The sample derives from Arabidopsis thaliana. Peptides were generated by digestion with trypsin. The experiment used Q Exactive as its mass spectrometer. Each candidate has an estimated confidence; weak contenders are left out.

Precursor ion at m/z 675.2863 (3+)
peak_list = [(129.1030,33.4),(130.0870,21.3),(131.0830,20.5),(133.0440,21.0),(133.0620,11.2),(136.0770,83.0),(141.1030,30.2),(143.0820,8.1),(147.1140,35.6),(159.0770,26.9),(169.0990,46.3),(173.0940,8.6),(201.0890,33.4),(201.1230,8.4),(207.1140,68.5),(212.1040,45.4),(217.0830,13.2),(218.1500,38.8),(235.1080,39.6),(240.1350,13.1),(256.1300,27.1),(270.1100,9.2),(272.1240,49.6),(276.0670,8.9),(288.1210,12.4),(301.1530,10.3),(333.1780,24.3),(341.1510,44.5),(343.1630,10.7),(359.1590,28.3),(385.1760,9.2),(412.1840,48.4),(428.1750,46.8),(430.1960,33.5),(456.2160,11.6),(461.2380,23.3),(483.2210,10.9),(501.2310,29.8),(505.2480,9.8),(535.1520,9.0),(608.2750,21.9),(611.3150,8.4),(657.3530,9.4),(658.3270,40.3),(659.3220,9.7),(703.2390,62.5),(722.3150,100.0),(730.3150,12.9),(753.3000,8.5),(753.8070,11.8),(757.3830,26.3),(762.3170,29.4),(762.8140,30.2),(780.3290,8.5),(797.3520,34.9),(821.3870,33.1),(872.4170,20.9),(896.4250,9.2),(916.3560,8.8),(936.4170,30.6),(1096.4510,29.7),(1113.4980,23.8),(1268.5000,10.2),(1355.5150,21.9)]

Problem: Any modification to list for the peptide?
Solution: Yes, as follows: carbamidomethylation on C12 and oxidation on M16.

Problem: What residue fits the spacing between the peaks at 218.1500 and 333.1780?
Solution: The spacing of 115.0280 matches aspartate (D), whose residue mass is 115.0269.

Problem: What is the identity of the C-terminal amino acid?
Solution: Lysine (K)

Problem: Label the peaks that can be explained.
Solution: 129.1030: y(1)-H2O | 130.0870: y(1)-NH3 | 131.0830: a(2) | 133.0440: Imm-C(cam) | 141.1030: int AP-CO | 143.0820: int AA | 147.1140: y(1) | 159.0770: b(2) | 169.0990: int AP | 173.0940: int AE-CO | 201.0890: int AE | 201.1230: y(2)-NH3 | 212.1040: b(3)-H2O | 218.1500: y(2) | 240.1350: int AAP | 256.1300: int PAS | 270.1100: int SAE-H2O | 272.1240: int AEA | 276.0670: int DC(+57.02) | 288.1210: int SAE | 333.1780: y(3) | 341.1510: b(4)-H2O | 343.1630: int AEAA | 359.1590: b(4) | 412.1840: b(5)-H2O | 430.1960: b(5) | 461.2380: y(4) | 483.2210: b(6)-H2O | 501.2310: b(6) | 608.2750: y(5) | 722.3150: y(6) | 730.3150: y(14)-CH4SO^2+ | 753.3000: y(14)-H2O^2+ | 753.8070: y(14)-NH3^2+ | 762.3170: y(14)^2+ | 762.8140: y(14)^2+ isotope | 821.3870: y(7) | 872.4170: y(8)-CH4SO | 936.4170: y(8) | 1096.4510: y(9) | 1268.5000: y(11) | 1355.5150: y(12)

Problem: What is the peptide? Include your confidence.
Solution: ASAEAAPASGDC(+57.02)DVNM(+15.99)QDAK
Match confidence: 0.99
Not ruled out: none in contention

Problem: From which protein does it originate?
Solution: Heat shock 70 kDa protein 14 (HSP70-14, Q9S7C0), residues 525 to 544 (other genes whose proteins hold it: 2).